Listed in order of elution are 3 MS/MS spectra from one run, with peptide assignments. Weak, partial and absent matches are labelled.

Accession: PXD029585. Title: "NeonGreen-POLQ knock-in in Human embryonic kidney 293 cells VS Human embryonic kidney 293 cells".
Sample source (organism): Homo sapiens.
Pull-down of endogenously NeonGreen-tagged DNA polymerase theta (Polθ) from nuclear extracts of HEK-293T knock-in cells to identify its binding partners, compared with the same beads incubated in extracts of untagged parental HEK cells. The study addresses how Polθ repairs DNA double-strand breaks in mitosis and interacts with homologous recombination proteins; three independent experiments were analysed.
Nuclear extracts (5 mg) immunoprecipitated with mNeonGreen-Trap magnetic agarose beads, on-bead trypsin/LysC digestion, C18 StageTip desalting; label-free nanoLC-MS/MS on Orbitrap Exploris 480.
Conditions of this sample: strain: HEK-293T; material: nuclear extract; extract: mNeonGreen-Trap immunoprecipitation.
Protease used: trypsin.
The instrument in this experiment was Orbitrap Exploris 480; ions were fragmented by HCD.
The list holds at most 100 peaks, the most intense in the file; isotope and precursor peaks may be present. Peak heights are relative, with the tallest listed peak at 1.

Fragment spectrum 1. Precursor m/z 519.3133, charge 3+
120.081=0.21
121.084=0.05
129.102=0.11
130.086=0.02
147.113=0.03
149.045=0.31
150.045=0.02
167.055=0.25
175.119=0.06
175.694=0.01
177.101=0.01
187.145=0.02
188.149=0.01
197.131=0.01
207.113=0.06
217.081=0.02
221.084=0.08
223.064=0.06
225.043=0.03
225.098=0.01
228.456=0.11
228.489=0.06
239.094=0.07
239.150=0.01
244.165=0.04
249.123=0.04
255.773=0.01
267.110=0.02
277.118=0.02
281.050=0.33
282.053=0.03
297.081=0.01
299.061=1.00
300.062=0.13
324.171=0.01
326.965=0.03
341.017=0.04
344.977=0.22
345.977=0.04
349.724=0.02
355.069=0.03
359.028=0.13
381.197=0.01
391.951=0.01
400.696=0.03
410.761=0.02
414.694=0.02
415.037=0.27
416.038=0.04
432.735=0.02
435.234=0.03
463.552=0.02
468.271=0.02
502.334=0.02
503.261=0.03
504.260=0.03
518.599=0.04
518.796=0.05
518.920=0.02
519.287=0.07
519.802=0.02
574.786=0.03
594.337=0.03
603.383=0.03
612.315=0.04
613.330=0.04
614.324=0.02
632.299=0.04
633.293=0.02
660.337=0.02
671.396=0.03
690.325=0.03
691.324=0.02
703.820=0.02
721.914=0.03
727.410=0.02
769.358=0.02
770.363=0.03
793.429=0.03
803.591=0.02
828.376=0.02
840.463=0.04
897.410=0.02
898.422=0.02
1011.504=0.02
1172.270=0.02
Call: LTQRQVNITVQKK [very likely]
Chemical formula: C67H122N22O20 | Precursor neutral mass: 1554.918 Da
Peak identities: 129.102 y1-H2O, 130.086 y1-NH3, 147.113 y1, 187.145 a2, 197.131 b2-H2O, 349.724 y6-H2O++, 468.271 b8-H2O++, 502.334 y4, 603.383 y5, 671.396 y11++, 721.914 y12++, 840.463 b7

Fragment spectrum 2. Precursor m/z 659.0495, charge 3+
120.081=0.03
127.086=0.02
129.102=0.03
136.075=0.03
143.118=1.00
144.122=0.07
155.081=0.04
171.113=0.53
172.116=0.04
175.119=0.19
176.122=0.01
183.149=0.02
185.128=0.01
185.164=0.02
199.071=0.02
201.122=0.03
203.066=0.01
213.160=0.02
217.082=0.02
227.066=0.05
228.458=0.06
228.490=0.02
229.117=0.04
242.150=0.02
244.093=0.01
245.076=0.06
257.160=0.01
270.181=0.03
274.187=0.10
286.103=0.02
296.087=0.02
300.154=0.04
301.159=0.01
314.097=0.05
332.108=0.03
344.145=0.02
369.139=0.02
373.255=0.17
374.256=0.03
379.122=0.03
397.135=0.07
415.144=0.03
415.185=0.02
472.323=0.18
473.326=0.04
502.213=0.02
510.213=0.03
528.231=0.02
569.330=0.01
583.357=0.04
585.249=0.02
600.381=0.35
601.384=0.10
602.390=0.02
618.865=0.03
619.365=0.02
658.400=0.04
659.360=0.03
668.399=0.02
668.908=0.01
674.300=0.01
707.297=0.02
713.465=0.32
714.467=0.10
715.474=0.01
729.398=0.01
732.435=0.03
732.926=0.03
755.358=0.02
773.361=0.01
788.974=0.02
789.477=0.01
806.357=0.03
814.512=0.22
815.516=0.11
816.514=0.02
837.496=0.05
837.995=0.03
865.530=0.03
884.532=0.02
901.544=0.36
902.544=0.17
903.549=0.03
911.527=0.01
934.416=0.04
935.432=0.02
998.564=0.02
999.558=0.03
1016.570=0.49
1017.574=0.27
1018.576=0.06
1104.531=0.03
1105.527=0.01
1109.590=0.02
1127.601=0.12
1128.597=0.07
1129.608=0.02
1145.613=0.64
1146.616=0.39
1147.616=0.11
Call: none found
Precursor neutral mass: 1974.127 Da
Part of the spectrum fits: AVEDSTLQVVVR, 2+, precursor 658.37. Ions: 171.113 b2, 175.119 y1, 274.187 y2, 300.154 b3, 373.255 y3, 415.185 b4, 472.323 y4, 502.213 b5, 600.381 y5, 713.465 y6, 814.512 y7, 901.544 y8, 1016.570 y9, 1145.613 y10

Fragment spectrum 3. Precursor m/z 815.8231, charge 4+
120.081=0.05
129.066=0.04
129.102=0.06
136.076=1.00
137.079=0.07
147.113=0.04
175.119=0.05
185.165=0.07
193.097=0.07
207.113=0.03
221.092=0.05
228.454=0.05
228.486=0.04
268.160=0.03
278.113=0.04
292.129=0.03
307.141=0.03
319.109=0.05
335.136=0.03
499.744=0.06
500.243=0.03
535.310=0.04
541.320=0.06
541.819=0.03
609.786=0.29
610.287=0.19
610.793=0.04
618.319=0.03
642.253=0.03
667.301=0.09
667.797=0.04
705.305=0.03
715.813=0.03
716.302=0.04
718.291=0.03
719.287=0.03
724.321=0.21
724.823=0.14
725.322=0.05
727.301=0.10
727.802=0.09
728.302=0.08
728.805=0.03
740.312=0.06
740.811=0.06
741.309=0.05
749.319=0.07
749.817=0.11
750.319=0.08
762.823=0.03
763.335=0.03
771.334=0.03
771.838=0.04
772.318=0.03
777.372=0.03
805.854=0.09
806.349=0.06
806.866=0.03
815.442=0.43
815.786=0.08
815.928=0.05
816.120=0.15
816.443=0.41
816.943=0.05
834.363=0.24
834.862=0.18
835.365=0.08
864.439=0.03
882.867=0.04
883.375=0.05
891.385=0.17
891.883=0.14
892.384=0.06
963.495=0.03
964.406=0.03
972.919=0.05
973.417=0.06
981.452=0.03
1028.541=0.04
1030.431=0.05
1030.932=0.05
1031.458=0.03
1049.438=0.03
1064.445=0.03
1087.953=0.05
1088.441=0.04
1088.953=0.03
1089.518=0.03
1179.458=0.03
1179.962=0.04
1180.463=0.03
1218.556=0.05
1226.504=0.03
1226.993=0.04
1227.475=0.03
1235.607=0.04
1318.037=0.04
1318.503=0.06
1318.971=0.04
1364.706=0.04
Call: unassigned
Precursor neutral mass: 3259.263 Da